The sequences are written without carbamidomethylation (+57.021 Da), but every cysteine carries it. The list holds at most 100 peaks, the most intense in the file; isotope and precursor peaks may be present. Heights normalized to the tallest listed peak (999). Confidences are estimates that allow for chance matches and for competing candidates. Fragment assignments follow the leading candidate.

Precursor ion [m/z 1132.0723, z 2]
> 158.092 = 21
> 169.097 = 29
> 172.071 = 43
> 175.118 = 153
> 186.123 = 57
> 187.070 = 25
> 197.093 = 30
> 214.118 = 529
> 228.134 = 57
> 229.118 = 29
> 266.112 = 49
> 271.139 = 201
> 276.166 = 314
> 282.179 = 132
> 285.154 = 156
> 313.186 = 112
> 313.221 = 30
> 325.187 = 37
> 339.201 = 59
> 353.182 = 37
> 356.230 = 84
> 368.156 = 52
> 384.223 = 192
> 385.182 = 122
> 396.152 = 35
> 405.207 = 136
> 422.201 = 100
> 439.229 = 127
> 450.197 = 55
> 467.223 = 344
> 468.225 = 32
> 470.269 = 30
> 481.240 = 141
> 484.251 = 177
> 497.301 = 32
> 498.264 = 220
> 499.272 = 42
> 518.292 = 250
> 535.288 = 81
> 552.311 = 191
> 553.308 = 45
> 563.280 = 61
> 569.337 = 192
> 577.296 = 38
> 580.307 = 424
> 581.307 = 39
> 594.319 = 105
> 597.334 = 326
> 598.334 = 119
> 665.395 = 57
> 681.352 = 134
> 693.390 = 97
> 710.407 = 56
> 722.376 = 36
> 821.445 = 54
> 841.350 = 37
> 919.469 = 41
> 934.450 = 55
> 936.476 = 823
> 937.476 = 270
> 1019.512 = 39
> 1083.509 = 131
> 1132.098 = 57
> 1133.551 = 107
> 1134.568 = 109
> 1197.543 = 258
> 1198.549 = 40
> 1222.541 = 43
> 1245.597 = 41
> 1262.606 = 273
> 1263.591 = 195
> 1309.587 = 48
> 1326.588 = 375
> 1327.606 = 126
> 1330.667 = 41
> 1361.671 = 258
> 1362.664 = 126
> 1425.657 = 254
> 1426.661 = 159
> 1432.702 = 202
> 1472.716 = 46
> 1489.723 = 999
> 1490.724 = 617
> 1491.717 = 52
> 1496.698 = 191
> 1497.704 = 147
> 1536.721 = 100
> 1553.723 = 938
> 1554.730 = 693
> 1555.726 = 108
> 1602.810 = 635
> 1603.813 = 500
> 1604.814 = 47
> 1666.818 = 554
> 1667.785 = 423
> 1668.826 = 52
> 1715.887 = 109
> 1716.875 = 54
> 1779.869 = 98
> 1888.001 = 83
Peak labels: 175.118 (y1 +R), 276.166 (y2 +T), 405.207 (y3 +E), 518.292 (y4 +L), 681.352 (y5 +Y), 936.476 (y8 +PGT), 1083.509 (y9 +M[+15.9949]), 1197.543 (y10 +N), 1326.588 (y11 +E), 1425.657 (y12 +V), 1496.698 (y13 +A), 1553.723 (y14 +G), 1666.818 (y15 +I), 1779.869 (y16 +I), 214.118 (b2 +VN), 313.186 (b3 +V), 484.251 (b5 +GN), 597.334 (b6 +I), 710.407 (b7 +I), 158.092 (y1-NH3), 1019.512 (y9-CH4SO), 1133.551 (y10-CH4SO), 1361.671 (y12-CH4SO), 1432.702 (y13-CH4SO), 1489.723 (y14-CH4SO), 1602.810 (y15-CH4SO), 1715.887 (y16-CH4SO), 197.093 (b2-NH3), 353.182 (b4-NH3), 467.223 (b5-NH3), 580.307 (b6-NH3), 693.390 (b7-NH3), 821.445 (b9-NH3), 186.123 (a2), 569.337 (a6), 172.071 (int. GN), 228.134 (int. NI), 229.118 (int. VE), 271.139 (int. NVG), 285.154 (int. GNI), 384.223 (int. VGNI), 385.182 (int. NVGN), 468.225 (b5-NH3 iso1), 581.307 (b6-NH3 iso1), 598.334 (b6 iso1), 937.476 (y8 iso1), 1198.549 (y10 iso1), 1362.664 (y12-CH4SO iso1), 1426.661 (y12 iso1), 1490.724 (y14-CH4SO iso1), 1491.717 (y14-CH4SO iso2), 1497.704 (y13 iso1), 1554.730 (y14 iso1), 1555.726 (y14 iso2), 1603.813 (y15-CH4SO iso1), 1604.814 (y15-CH4SO iso2)
Interpretation: VNVGNIIGAVENM[+15.9949]PGTYLETR
Confidence: high, 99%
Theoretical neutral mass: 2262.1314 Da
Mass error: -0.6 ppm
Bond coverage: 16 of 20
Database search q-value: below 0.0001
Source protein: Outer membrane porin (SPO3430, Q5LMY2)
Residues: 111-131
Taxon: Ruegeria pomeroyi
Measured neutral mass: 2262.130 Da
Order not shown by the fragments: V1-N2, G4-N5, P14-T16

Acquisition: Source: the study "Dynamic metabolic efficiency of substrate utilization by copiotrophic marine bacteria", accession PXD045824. Species in the dataset: Alteromonas macleodii and Ruegeria pomeroyi DSS-3. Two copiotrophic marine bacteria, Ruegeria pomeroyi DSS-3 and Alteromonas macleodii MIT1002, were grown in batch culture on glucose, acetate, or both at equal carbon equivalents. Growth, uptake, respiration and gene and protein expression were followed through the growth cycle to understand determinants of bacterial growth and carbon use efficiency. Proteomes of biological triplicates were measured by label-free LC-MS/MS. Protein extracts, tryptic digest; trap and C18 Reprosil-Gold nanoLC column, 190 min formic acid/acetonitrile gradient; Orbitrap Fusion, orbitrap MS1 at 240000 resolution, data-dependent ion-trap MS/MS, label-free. The sample: strain: DSS-3; material: cells; medium: acetate. Proteins were subjected to digestion with trypsin. The experiment used Orbitrap Fusion as its mass spectrometer.